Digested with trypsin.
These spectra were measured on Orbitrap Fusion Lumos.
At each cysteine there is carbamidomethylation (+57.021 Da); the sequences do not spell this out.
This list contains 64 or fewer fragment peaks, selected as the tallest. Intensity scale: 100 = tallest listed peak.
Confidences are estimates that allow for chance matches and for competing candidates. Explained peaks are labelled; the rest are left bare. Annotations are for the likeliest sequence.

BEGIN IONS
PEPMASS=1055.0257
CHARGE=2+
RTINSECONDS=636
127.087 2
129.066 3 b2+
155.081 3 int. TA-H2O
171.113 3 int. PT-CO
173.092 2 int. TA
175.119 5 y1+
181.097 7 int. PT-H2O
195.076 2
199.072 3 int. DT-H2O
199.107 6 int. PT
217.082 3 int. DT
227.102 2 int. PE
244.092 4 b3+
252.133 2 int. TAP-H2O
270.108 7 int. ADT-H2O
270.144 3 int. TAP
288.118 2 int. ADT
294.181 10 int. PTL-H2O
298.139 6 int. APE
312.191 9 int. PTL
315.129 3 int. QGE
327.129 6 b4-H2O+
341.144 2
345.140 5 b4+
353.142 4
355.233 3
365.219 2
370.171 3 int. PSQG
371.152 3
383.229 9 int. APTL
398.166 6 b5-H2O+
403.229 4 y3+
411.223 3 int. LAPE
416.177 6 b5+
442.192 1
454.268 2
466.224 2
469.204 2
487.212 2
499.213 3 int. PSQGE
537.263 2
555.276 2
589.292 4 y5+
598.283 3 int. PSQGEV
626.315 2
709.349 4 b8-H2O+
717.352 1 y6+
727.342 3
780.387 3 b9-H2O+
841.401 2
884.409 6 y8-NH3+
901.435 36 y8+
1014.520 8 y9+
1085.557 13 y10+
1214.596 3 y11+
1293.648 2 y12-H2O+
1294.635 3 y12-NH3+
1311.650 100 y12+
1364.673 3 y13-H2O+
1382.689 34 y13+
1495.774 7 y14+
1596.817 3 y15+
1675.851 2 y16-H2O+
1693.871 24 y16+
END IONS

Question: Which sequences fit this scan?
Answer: GADTAPTLAPEALPSQGEVER
Conf.: confident
Not ruled out: nothing close

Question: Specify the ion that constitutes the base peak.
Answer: The ion y12+ gives the peak at m/z 1311.650; it corresponds to the last 12 residues (PEALPSQGEVER), charge 1+.